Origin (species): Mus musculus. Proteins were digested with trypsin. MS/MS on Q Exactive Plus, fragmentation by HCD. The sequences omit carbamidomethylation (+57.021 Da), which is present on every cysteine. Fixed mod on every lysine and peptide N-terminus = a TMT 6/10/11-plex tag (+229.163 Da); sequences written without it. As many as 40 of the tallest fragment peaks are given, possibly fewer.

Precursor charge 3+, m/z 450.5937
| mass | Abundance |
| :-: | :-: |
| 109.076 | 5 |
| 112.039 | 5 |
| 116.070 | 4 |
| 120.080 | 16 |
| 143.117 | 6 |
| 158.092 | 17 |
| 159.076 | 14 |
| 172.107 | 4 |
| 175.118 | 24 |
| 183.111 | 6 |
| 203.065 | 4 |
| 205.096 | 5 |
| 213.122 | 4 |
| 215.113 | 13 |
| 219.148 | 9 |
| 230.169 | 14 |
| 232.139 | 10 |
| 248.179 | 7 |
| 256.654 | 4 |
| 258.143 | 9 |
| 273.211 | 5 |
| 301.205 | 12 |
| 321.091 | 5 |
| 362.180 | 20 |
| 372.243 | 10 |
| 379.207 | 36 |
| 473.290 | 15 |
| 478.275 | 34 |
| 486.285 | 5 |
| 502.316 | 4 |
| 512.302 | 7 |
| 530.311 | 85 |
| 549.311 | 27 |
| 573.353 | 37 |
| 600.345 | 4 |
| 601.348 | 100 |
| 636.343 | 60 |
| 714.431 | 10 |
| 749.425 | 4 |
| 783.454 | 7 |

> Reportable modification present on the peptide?
No.

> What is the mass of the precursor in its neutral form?
1348.759 Da. Working: subtract the proton mass 1.00728 from the m/z, then multiply by 3.

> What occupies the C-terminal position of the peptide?
Residue: arginine (R).

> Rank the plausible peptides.
AATGAISAVFGR
Conf.: 99%

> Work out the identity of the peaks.
m/z 120.080: imm(F)
m/z 158.092: y1-NH3+
m/z 159.076: TG internal
m/z 175.118: y1+
m/z 205.096: FG internal
m/z 215.113: y2-NH3+
m/z 230.169: tag ion
m/z 232.139: y2+
m/z 258.143: SAV internal
m/z 273.211: a1+
m/z 301.205: b1+
m/z 362.180: y3-NH3+
m/z 372.243: b2+
m/z 379.207: y3+
m/z 473.290: b3+
m/z 478.275: y4+
m/z 502.316: a4+
m/z 512.302: b4-H2O+
m/z 530.311: b4+
m/z 549.311: y5+
m/z 573.353: a5+
m/z 601.348: b5+
m/z 636.343: y6+
m/z 714.431: b6+
m/z 749.425: y7+
m/z 783.454: b7-H2O+

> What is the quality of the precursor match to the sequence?
The theoretical m/z is 450.5961, which gives an error of -5.4 ppm.

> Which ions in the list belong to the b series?
b1, b2, b3, b4, b5 and b6.